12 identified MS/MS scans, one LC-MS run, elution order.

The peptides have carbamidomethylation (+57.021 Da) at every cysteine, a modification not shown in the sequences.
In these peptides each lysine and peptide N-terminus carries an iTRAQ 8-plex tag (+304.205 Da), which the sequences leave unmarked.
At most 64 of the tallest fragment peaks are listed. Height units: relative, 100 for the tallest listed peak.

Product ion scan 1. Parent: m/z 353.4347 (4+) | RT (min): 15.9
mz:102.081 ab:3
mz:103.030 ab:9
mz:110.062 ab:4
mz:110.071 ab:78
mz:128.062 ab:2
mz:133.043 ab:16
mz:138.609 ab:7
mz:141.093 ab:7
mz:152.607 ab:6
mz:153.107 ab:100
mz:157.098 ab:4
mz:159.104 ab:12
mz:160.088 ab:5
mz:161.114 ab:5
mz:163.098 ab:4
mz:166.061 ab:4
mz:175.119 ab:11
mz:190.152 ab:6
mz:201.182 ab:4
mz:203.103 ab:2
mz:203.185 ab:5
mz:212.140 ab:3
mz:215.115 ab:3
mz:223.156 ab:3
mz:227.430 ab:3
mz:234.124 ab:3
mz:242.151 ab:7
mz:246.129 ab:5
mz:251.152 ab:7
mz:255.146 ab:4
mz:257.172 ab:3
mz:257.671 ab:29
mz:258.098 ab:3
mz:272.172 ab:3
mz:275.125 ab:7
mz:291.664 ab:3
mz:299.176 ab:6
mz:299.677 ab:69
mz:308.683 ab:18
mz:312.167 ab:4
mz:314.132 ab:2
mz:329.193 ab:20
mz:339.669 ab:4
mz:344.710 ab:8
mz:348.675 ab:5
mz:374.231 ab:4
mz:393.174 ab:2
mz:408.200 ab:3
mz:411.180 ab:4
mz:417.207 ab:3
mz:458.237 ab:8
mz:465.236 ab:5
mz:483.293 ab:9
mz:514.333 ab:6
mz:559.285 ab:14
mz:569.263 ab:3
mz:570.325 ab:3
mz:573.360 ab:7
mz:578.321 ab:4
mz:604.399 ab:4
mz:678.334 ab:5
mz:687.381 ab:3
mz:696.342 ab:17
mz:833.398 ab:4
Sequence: CLHHTEGPR (0.99)
Mods: only the fixed ones; Theoretical neutral mass: 1409.7141 Da; Precursor error: -3.1 ppm
Fragment assignments:
imm. H: 110.071
y3: 329.193
y6: 696.342
imm. C(cam): 133.043
y5: 559.285
y1: 175.119
y4: 458.237
y6-H2O: 678.334
y6²⁺: 348.675
b1: 465.236
b2: 578.321
y6-H2O²⁺: 339.669
y3-NH3: 312.167
y7: 833.398
y2-NH3: 255.146
y2: 272.172
y7²⁺: 417.207
y7-H2O²⁺: 408.200
a3: 687.381

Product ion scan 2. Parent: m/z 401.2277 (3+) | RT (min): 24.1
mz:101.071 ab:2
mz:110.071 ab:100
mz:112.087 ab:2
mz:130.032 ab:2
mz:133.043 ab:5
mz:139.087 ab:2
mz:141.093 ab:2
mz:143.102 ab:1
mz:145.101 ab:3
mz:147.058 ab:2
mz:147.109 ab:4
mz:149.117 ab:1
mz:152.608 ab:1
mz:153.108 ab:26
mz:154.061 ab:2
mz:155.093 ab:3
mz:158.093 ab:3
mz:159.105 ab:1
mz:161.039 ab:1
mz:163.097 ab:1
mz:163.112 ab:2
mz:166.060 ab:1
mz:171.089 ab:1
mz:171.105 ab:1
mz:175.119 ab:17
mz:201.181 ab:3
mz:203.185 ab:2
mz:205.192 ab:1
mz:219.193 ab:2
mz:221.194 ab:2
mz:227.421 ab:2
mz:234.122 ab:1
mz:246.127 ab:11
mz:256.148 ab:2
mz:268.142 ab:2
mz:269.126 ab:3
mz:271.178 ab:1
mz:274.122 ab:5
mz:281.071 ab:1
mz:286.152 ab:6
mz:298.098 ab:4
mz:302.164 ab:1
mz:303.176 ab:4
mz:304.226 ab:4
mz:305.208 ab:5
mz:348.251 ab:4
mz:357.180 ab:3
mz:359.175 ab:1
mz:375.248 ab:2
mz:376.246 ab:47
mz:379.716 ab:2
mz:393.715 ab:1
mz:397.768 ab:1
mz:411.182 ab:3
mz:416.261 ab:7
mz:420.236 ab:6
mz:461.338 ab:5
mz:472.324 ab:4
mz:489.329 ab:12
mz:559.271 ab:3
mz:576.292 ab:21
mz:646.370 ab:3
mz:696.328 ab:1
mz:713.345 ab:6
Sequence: ALHCIQR (0.99)
Mods: only the fixed ones; Theoretical neutral mass: 1200.6704 Da; Precursor error: -7.6 ppm
Fragment assignments:
imm. H: 110.071
b1: 376.246
y4: 576.292
y1: 175.119
b2: 489.329
CI-CO internal: 246.127
y3: 416.261
y2-NH3: 286.152
y5: 713.345
imm. C(cam): 133.043
CI internal: 274.122
a2: 461.338
HC internal: 298.098
y2: 303.176
a1: 348.251
y1-NH3: 158.093
y5²⁺: 357.180
y4-NH3: 559.271
LHC internal: 411.182
imm. Q: 101.071
imm. R-NH3: 112.087
y5-NH3: 696.328
b4²⁺: 393.715

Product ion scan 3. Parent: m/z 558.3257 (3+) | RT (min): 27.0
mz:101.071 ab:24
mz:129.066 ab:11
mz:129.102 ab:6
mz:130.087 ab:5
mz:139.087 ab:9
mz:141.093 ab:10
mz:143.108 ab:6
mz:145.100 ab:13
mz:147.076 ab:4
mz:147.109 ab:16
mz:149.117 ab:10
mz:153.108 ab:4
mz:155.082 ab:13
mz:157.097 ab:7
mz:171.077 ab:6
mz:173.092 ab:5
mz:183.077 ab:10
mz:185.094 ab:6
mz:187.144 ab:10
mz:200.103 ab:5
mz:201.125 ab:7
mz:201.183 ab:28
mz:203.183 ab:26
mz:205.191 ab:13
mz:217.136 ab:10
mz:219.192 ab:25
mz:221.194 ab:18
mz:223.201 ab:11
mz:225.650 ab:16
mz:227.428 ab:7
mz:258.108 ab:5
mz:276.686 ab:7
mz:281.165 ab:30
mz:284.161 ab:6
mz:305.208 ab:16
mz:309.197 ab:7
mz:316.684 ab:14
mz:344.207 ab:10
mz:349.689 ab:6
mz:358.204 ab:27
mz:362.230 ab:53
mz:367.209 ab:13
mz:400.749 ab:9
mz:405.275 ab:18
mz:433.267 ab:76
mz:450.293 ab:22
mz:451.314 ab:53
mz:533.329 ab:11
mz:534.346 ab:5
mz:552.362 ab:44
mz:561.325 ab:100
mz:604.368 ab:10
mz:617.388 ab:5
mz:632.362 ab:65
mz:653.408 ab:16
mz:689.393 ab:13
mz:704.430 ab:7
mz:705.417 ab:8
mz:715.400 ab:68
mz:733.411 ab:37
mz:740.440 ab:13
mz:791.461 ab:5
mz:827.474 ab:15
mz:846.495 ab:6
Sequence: GAQATLSSTTK (0.99)
Mods: only the fixed ones; Theoretical neutral mass: 1671.9617 Da; Precursor error: -3.8 ppm
Fragment assignments:
b3: 561.325
b2: 433.267
b5-H2O: 715.400
b4: 632.362
b1: 362.230
y1: 451.314
y2: 552.362
b5: 733.411
imm. Q: 101.071
a2: 405.275
y3: 653.408
whole tag: 305.208
y5: 827.474
y4: 740.440
AT-H2O internal: 155.082
a3: 533.329
a4: 604.368
a5: 705.417
y2²⁺: 276.686
b6: 846.495
AQ internal: 200.103
y2-H2O: 534.346
AT internal: 173.092

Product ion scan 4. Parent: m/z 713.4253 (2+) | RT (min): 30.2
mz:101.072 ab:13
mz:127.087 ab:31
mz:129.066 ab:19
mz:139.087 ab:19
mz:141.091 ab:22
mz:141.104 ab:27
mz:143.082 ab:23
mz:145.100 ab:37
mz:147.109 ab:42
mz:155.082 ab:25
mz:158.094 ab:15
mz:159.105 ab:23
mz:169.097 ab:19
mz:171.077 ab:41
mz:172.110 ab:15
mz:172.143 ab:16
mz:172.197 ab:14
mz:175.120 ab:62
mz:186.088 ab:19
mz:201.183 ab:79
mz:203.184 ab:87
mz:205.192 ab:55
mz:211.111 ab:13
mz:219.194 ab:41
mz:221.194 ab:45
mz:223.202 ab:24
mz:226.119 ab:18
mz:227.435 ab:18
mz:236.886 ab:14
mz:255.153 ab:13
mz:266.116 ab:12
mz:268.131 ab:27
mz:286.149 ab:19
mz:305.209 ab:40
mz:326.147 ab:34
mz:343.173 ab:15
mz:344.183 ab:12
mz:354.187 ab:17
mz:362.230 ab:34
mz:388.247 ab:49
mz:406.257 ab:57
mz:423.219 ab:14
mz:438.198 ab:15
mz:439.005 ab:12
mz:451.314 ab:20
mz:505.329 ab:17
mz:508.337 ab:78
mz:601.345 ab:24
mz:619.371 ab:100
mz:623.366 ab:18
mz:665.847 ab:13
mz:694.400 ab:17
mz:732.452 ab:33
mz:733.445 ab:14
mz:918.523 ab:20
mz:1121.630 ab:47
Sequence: TVNIADGK (0.99)
Mods: only the fixed ones; Theoretical neutral mass: 1424.8449 Da; Precursor error: -6.2 ppm
Fragment assignments:
b3: 619.371
y2: 508.337
b1: 406.257
whole tag: 305.209
b4: 732.452
y1: 451.314
b6: 918.523
y3: 623.366
y4: 694.400
b2: 505.329

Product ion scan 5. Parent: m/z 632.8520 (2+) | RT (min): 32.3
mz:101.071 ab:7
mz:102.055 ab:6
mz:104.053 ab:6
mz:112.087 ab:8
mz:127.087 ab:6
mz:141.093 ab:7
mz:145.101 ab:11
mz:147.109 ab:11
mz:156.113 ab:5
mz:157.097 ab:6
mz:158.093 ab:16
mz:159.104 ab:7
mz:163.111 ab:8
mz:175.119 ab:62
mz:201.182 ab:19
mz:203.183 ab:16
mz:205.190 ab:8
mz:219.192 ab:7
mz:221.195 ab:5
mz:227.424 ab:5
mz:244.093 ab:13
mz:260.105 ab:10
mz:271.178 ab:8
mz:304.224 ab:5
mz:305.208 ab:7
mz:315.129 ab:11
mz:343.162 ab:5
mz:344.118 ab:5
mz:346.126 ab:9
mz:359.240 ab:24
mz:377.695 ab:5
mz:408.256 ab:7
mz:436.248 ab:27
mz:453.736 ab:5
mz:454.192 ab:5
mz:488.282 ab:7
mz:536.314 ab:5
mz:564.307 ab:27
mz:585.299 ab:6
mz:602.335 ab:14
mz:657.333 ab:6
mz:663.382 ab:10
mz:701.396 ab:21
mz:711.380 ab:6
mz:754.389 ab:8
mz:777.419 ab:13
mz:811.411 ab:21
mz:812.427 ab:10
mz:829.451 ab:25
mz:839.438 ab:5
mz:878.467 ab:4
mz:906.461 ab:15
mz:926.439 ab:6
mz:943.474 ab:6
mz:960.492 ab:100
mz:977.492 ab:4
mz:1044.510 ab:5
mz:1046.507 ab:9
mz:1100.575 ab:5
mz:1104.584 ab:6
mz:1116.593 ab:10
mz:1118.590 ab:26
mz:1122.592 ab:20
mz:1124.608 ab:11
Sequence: MQVNEALR (0.99)
Mods: only the fixed ones; Theoretical neutral mass: 1263.6912 Da; Precursor error: -1.4 ppm
Fragment assignments:
b6-NH3: 960.492
y1: 175.119
b2: 564.307
b1: 436.248
y7: 829.451
y3: 359.240
y6: 701.396
y1-NH3: 158.093
b5: 906.461
y5: 602.335
NE internal: 244.093
b4: 777.419
NEA internal: 315.129
y7-NH3: 812.427
b3: 663.382
y2-NH3: 271.178
imm. R-NH3: 112.087
imm. Q: 101.071
a1: 408.256
y4: 488.282
y5-NH3: 585.299
imm. M: 104.053
imm. E: 102.055
VNE internal: 343.162
a2: 536.314
a5: 878.467
b6: 977.492

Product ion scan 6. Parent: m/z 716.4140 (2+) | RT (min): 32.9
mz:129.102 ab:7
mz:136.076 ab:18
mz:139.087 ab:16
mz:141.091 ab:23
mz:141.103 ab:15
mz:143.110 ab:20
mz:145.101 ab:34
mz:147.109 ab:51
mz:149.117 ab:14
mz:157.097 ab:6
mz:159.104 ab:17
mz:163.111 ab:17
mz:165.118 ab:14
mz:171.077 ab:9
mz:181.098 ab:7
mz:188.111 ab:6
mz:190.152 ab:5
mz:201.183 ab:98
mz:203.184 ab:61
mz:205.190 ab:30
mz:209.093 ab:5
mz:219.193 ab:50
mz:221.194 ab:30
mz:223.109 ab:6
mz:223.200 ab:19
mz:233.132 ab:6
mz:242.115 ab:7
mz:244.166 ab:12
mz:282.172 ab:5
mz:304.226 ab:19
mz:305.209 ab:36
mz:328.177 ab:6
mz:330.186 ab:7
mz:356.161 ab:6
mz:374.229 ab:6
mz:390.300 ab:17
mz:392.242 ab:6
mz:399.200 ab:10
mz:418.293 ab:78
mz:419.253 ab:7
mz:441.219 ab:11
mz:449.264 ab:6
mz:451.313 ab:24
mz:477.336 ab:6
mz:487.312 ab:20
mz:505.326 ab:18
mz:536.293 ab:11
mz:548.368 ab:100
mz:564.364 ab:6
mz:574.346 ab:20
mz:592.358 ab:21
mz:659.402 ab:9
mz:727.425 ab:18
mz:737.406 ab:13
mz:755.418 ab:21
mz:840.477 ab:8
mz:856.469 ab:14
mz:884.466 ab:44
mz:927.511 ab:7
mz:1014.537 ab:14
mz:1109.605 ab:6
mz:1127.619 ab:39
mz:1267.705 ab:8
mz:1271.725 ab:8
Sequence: LSSYEPK (0.99)
Mods: only the fixed ones; Theoretical neutral mass: 1430.8231 Da; Precursor error: -6.7 ppm
Fragment assignments:
y2: 548.368
b1: 418.293
b5: 884.466
whole tag: 305.209
y1: 451.313
b3: 592.358
b4: 755.418
b3-H2O: 574.346
b2-H2O: 487.312
a4: 727.425
b2: 505.326
imm. Y: 136.076
a1: 390.300
y6: 1014.537
a5: 856.469
b4-H2O: 737.406
y3-H2O: 659.402
y4: 840.477
y5: 927.511
a3: 564.364
a2: 477.336

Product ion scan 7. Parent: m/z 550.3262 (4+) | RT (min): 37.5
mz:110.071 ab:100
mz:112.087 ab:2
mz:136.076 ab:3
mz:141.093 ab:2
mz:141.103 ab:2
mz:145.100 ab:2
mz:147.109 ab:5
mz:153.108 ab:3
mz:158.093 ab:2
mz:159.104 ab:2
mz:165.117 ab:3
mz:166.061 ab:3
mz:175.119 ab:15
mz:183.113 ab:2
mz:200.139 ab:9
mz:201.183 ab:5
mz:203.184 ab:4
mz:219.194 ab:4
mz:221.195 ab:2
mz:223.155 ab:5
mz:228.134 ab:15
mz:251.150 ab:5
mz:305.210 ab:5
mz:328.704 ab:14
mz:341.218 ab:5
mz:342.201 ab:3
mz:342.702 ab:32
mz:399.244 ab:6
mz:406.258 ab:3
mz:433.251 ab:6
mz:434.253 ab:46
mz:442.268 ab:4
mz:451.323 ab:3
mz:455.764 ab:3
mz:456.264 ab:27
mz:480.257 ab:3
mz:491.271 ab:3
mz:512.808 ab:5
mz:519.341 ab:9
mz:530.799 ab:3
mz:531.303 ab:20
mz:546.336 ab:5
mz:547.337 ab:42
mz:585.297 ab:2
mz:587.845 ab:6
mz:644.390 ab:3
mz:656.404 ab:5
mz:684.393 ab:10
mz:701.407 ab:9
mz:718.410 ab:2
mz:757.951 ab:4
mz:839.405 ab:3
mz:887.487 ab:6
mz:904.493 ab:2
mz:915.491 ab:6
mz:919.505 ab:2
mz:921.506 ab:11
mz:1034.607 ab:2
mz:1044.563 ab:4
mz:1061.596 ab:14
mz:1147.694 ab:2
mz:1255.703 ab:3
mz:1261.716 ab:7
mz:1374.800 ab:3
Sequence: ELHINLIPNKQDR (0.99)
Mods: only the fixed ones; Theoretical neutral mass: 2197.2793 Da; Precursor error: -1.6 ppm
Fragment assignments:
imm. H: 110.071
b1: 434.253
b2: 547.337
b3²⁺: 342.702
b5²⁺: 456.264
y6²⁺: 531.303
IN internal: 228.134
y1: 175.119
y6: 1061.596
b3: 684.393
IN-CO internal: 200.139
y9²⁺: 701.407
a2: 519.341
y7²⁺: 587.845
b4²⁺: 399.244
PNKQD internal: 887.487
LH-CO internal: 223.155
LH internal: 251.150
b6²⁺: 512.808
whole tag: 305.210
a3: 656.404
INL internal: 341.218
y6-NH3: 1044.563
y10²⁺: 757.951
y8²⁺: 644.390
a1: 406.258
imm. R-NH3: 112.087
y1-NH3: 158.093

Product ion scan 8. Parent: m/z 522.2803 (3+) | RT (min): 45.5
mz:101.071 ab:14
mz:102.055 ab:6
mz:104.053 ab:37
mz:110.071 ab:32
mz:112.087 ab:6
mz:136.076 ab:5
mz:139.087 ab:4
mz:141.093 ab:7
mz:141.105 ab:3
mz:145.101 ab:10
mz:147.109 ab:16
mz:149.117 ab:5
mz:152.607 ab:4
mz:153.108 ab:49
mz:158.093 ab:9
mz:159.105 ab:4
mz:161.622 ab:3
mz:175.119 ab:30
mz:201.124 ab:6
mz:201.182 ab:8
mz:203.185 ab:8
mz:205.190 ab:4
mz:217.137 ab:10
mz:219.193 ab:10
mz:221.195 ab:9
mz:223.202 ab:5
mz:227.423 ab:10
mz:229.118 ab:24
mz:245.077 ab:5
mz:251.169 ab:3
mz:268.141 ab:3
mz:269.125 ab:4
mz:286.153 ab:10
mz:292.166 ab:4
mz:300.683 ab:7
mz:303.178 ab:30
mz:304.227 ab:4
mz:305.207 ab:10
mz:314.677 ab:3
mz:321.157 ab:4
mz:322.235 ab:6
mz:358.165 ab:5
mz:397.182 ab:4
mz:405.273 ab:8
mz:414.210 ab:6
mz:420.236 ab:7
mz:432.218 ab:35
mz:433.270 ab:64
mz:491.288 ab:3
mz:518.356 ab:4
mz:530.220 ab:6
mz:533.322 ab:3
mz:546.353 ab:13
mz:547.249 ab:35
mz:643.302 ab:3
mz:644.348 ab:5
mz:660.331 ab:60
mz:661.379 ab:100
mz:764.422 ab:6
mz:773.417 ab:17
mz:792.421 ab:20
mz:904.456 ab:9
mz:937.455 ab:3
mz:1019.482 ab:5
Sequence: QLDMILDEQR (0.99)
Mods: only the fixed ones; Theoretical neutral mass: 1563.8233 Da; Precursor error: -2.7 ppm
Fragment assignments:
b3: 661.379
b1: 433.270
y5: 660.331
imm. M: 104.053
y4: 547.249
y3: 432.218
y1: 175.119
y2: 303.178
LD internal: 229.118
b4: 792.421
y6: 773.417
imm. Q: 101.071
b2: 546.353
y2-NH3: 286.153
y7: 904.456
y1-NH3: 158.093
a1: 405.273
imm. E: 102.055
imm. R-NH3: 112.087
LD-CO internal: 201.124
y4-NH3: 530.220
y3-H2O: 414.210
b3-NH3: 644.348
y8: 1019.482
DE internal: 245.077
a2: 518.356
y5-NH3: 643.302

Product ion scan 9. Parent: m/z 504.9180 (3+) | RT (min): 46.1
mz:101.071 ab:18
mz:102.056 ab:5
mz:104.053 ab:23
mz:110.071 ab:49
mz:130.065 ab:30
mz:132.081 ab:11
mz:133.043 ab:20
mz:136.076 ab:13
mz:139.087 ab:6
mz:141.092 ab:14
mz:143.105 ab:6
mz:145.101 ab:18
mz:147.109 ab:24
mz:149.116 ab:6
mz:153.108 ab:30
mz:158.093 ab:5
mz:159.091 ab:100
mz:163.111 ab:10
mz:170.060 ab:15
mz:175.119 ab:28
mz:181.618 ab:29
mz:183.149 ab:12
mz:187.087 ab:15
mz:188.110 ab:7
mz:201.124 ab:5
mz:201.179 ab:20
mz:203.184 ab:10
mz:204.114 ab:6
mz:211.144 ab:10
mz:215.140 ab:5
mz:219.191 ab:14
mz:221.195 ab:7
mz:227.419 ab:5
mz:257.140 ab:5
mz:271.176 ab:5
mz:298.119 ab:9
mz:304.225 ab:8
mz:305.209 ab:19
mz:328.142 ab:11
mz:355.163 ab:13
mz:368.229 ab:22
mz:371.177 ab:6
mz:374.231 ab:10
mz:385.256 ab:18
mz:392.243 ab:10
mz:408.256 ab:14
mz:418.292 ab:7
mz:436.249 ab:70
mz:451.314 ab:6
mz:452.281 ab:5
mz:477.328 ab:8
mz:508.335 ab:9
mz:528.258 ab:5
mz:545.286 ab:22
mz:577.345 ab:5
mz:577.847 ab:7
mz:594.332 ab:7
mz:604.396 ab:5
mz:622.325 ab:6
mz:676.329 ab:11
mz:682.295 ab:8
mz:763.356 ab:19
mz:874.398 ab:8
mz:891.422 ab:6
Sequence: MWQSMCPLR (0.99)
Mods: only the fixed ones; Theoretical neutral mass: 1511.7354 Da; Precursor error: -2.1 ppm
Fragment assignments:
imm. W: 159.091
b1: 436.249
y1: 175.119
imm. M: 104.053
y3-NH3: 368.229
y4: 545.286
imm. C(cam): 133.043
y6: 763.356
imm. Q: 101.071
y3: 385.256
a1: 408.256
y5: 676.329
y7-NH3: 874.398
a2: 594.332
b2: 622.325
y7: 891.422
CPL internal: 371.177
y1-NH3: 158.093
y2-NH3: 271.176
y4-NH3: 528.258

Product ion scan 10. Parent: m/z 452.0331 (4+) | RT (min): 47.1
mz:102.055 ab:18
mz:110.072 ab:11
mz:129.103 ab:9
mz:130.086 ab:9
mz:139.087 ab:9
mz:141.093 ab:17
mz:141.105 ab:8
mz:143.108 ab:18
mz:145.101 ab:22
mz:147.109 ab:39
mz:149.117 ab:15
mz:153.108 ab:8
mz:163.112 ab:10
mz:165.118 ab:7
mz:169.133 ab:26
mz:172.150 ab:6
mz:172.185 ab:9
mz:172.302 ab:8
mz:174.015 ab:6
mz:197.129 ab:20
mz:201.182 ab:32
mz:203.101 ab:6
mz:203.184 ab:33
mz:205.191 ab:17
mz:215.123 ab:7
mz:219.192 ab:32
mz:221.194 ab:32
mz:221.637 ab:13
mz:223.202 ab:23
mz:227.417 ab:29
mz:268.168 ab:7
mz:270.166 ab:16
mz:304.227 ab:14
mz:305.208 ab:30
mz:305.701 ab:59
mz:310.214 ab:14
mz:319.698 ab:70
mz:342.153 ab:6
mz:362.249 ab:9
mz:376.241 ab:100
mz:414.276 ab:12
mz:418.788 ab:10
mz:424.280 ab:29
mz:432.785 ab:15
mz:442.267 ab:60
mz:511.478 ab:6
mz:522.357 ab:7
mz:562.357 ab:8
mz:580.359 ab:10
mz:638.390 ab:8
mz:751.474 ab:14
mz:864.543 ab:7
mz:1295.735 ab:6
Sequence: HPVLIFITEK (0.99)
Mods: only the fixed ones; Theoretical neutral mass: 1804.1072 Da; Precursor error: -2.2 ppm
Fragment assignments:
b4²⁺: 376.241
b3²⁺: 319.698
b1: 442.267
imm. E: 102.055
b2²⁺: 270.166
b5²⁺: 432.785
b4: 751.474
PVL internal: 310.214
b1²⁺: 221.637
a1: 414.276
imm. H: 110.072
y2: 580.359
y2-H2O: 562.357
b3: 638.390

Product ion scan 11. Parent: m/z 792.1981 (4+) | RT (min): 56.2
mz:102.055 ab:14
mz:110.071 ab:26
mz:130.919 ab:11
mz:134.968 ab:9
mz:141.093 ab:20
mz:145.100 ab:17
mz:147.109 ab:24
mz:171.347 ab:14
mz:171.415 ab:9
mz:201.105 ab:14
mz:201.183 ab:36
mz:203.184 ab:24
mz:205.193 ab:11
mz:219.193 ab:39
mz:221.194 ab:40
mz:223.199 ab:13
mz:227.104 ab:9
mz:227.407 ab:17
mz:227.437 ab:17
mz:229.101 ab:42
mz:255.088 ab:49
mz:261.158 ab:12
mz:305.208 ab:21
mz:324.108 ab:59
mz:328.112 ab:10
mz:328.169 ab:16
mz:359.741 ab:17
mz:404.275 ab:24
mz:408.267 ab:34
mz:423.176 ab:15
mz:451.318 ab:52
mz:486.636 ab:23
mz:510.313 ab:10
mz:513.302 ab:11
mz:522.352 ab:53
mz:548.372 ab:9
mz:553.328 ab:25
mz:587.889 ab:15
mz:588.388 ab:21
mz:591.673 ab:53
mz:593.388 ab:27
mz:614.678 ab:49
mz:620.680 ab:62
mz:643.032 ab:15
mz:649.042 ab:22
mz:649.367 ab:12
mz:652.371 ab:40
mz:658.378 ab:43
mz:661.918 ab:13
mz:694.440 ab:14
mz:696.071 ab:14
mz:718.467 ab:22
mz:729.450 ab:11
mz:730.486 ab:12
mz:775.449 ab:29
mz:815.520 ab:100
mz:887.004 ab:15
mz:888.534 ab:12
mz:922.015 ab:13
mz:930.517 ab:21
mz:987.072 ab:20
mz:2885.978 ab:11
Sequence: VLEELHKAEDSLLAADETAAK (0.99)
Mods: only the fixed ones; Theoretical neutral mass: 3164.7697 Da; Precursor error: -2.0 ppm
Fragment assignments:
b11³⁺: 620.680
y2: 522.352
b10³⁺: 591.673
y1: 451.318
b12³⁺: 658.378
b4: 775.449
y3: 593.388
imm. H: 110.071
b9³⁺: 553.328
b1: 404.275
b7³⁺: 486.636
b11²⁺: 930.517
b12²⁺: 987.072
b10²⁺: 887.004
b13³⁺: 696.071
y4: 694.440
imm. E: 102.055
b11-NH3²⁺: 922.015
b5: 888.534
b6²⁺: 513.302
b7²⁺: 729.450
b8³⁺: 510.313

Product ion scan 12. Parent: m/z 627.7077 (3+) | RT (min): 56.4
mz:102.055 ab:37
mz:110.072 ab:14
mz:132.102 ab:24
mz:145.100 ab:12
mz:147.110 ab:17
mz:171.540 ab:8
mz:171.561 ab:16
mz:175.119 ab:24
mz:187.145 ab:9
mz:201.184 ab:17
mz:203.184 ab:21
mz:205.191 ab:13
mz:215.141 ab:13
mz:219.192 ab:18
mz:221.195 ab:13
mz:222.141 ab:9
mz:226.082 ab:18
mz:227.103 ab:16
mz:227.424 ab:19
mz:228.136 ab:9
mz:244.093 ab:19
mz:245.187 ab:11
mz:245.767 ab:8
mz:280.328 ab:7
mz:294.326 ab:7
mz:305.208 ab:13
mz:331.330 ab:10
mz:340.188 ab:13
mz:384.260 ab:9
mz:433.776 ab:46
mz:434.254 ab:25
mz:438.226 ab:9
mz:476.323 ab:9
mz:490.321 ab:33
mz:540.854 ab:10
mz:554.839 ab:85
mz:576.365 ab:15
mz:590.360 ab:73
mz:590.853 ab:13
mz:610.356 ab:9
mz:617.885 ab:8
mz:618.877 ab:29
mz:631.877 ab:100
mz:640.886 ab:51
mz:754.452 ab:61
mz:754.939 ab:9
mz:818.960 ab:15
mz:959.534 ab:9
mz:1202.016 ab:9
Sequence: EKLEATINELI (0.99)
Mods: only the fixed ones; Theoretical neutral mass: 1880.1080 Da; Precursor error: -3.6 ppm
Fragment assignments:
b6-H2O²⁺: 631.877
b4²⁺: 554.839
b5²⁺: 590.360
b8²⁺: 754.452
b6²⁺: 640.886
b2²⁺: 433.776
imm. E: 102.055
b3²⁺: 490.321
b1: 434.254
y1: 132.102
NE internal: 244.093
NE-H2O internal: 226.082
b9²⁺: 818.960
y2: 245.187

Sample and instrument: Sample species: Capra hircus. Digested with trypsin. Spectrometer: Q Exactive HF.